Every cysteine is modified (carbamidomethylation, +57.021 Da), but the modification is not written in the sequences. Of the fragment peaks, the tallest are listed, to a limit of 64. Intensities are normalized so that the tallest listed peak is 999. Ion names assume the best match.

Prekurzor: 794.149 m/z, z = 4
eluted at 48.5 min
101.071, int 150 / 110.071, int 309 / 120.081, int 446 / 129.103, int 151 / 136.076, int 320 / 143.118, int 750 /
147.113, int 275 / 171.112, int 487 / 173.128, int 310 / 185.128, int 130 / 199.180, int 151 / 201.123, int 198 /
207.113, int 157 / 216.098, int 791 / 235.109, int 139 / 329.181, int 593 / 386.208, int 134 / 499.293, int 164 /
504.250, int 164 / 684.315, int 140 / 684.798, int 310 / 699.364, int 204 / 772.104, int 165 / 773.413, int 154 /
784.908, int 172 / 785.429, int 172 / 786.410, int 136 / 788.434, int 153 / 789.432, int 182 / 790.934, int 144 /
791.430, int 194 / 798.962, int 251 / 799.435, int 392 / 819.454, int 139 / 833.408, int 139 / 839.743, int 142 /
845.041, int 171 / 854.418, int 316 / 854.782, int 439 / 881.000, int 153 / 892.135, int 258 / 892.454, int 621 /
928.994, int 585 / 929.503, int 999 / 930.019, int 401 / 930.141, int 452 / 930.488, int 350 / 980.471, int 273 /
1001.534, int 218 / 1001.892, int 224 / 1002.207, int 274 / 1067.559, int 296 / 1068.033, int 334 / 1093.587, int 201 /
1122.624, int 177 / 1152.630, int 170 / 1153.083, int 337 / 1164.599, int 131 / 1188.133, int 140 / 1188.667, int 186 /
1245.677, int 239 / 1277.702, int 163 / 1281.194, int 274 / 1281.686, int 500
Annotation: [(101.071, "imm. Q"), (110.071, "imm. H"), (120.081, "imm. F"), (129.103, "y_1-H2O"), (143.118, "a_2"), (147.113, "y_1"), (171.112, "b_2"), (386.208, "b_4"), (499.293, "b_5"), (504.250, "y_5"), (892.454, "y_26+++"), (930.141, "y_27+++"), (980.471, "y_9"), (1068.033, "y_20++"), (1153.083, "y_22++"), (1164.599, "y_11")]
Interpretation: AVSQLIADAGIGGSRFQ[Deamidated]HSLAITNNFANGDK 40% / AVSQLIADAGIGGSRFQHSLAITN[Deamidated]NFANGDK 5% / AVSQLIADAGIGGSRFQHSLAITNN[Deamidated]FANGDK 5% / anything else 50%

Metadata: Derived from Homo sapiens. Digest: trypsin. Ions fragmented via HCD.